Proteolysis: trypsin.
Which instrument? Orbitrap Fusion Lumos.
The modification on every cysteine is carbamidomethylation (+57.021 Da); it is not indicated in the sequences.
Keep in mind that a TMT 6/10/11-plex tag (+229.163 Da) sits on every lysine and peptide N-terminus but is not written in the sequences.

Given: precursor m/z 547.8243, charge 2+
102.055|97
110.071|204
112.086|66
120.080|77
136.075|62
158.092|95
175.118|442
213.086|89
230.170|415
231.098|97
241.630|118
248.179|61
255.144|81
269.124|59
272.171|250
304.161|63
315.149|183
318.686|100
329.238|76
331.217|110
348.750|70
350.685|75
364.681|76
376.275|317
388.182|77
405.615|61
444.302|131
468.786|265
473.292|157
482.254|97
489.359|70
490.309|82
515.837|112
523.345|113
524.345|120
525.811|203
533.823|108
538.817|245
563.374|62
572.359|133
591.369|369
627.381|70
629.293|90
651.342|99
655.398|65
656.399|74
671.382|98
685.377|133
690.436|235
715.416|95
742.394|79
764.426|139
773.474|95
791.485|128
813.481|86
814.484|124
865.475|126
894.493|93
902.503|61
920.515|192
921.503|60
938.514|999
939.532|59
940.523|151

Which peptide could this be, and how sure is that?
TLFVTER
Conf.: 0.98

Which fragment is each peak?
175.118 is y1, 230.170 is whole tag, 591.369 is b3, 538.817 is p-H2O++, 690.436 is b4, 920.515 is b6, 764.426 is y6, 444.302 is b2, 791.485 is b5, 331.217 is b1, 651.342 is y5, 102.055 is E immonium, 773.474 is b5-H2O, 158.092 is y1-NH3, 120.080 is F immonium, 388.182 is y3-NH3, 112.086 is R-NH3 immonium, 304.161 is y2, 563.374 is a3

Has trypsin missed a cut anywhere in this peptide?
The peptide contains none.

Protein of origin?
Sidoreflexin (SFXN5, A0ABI7XKP7), residues 52 to 58.

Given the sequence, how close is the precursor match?
Error +0.5 ppm vs. calculated m/z 547.8240.

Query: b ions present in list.
b1, b2, b3, b4, b5 and b6.